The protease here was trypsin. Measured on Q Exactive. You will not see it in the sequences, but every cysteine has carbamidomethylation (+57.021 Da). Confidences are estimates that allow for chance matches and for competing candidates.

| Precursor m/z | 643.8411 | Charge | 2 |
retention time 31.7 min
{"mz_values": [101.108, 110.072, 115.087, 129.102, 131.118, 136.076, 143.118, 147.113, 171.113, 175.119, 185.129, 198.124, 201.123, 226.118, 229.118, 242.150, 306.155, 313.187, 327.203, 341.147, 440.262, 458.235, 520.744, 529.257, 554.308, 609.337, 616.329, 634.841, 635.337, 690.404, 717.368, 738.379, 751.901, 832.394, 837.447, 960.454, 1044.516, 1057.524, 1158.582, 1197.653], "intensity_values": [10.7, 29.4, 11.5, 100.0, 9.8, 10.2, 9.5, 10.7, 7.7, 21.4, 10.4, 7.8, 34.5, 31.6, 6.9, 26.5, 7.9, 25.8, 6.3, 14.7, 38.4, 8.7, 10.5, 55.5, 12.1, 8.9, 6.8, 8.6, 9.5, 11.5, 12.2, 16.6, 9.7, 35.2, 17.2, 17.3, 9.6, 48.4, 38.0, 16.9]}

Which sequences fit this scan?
{"KTGYVETLYGR": "confident"}

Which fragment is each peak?
a1 101.108, immonium Y 136.076, y1 175.119, y5 609.337, prec-18^2 634.841, prec-18^2+i 635.337, y6 738.379, y7 837.447, y9 1057.524, y10 1158.582
Probably co-isolated: DLPQDYNPPAR, 2+, precursor 643.31. Ions: b2 229.118, y4 440.262, y5 554.308, y6 717.368, y7 832.394, y8 960.454